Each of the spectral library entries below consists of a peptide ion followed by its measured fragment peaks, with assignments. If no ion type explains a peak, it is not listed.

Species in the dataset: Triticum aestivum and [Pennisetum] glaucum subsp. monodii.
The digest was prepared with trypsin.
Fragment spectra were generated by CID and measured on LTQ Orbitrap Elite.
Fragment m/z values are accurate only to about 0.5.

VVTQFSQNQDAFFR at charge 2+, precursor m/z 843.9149
322.10	19	y2
469.19	37	y3
470.28	12	y3 isotope
540.24	36	y4
575.41	13	b5
655.31	35	y5
656.37	14	y5 isotope
662.41	7	b6
685.52	25	y11-H2O 2+
745.10	85	y12 2+
772.43	8	b7-H2O
783.37	24	y6
784.52	12	y6 isotope
897.42	46	y7
1025.50	39	y8
1026.49	13	y8 isotope
1032.61	6	b9
1112.48	100	y9
1113.48	66	y9 isotope
1147.52	9	b10
1148.61	7	b10 isotope
1218.53	9	b11
1242.52	10	y10-NH3
1259.54	47	y10
1260.45	32	y10 isotope
1365.61	15	b12
1488.79	7	y12
Match probability: 99%

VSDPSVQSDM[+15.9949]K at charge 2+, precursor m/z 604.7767
284.30	15	b3-H2O
302.20	11	b3
381.37	19	b4-H2O
454.24	95	y8 2+
496.49	49	y4
511.77	100	y9 2+
555.35	37	y10 2+
607.45	12	y5-NH3
624.47	22	y5
713.68	27	b7
907.46	63	y8
908.66	23	y8 isotope
915.67	19	b9
1022.64	22	y9
Match probability: 99%

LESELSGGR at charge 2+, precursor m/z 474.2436
175.05	7	y1
215.05	20	a2 or y2-NH3
242.98	46	b2
272.15	6	y3-NH3
289.17	12	y3
312.08	5	b3-H2O
359.24	7	y4-NH3
376.18	34	y4
377.30	9	y4 isotope
441.19	9	b4-H2O
489.31	19	y5
490.24	6	y5 isotope
554.34	7	b5-H2O
572.47	8	b5
618.41	16	y6
619.59	5	y6 isotope
659.39	6	b6
705.48	100	y7
706.45	29	y7 isotope
Match probability: 99%